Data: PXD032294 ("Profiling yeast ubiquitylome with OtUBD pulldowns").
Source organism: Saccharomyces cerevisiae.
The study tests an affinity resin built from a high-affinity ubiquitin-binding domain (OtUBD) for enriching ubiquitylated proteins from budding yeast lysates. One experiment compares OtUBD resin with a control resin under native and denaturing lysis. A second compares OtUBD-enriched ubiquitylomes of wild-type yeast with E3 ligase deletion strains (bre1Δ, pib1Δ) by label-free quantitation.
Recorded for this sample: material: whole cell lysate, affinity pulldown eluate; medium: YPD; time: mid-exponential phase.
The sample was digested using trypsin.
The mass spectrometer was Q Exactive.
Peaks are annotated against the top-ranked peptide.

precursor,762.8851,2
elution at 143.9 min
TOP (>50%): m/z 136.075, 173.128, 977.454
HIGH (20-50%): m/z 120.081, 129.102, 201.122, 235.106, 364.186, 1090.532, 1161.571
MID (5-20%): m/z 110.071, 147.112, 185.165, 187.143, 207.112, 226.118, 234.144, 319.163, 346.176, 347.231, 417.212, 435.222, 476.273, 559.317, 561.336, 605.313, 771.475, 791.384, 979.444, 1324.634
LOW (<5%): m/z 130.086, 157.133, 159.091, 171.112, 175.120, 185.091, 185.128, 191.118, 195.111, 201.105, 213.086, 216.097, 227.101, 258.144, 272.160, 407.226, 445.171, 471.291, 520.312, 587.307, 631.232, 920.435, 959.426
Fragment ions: {"y1 +K": 147.11, "y2 +S": 234.14, "y3 +L": 347.23, "y4 +E": 476.27, "y5 +E": 605.31, "y6 +W": 791.38, "y8 +GE": 977.45, "y9 +L": 1090.53, "y10 +A": 1161.57, "y11 +Y": 1324.63, "b2 +SL": 201.12, "b3 +Y": 364.19, "b4 +A": 435.22, "b8": 920.44, "y1-H2O": 129.10, "y1-NH3": 130.09, "b3-H2O": 346.18, "b4-H2O": 417.21, "b6-H2O": 587.31, "a2": 173.13, "a4": 407.23, "int AL-CO": 157.13, "int LG": 171.11, "int AL": 185.13, "int YA-CO": 207.11, "int YA": 235.11, "int EWE": 445.17, "immonium Y": 136.08, "immonium W": 159.09}
Proposed sequence: SLYALGEWEELSK
Chance of being right: 99%
Chemical formula: C70H105N15O23
Calculated monoisotopic mass: 1523.7508 Da
From protein: Serine/threonine-protein kinase TOR2 (TOR2, P32600)
Measured neutral mass: 1523.756 Da
Residues the ladder does not order: S1-L2, G6-E7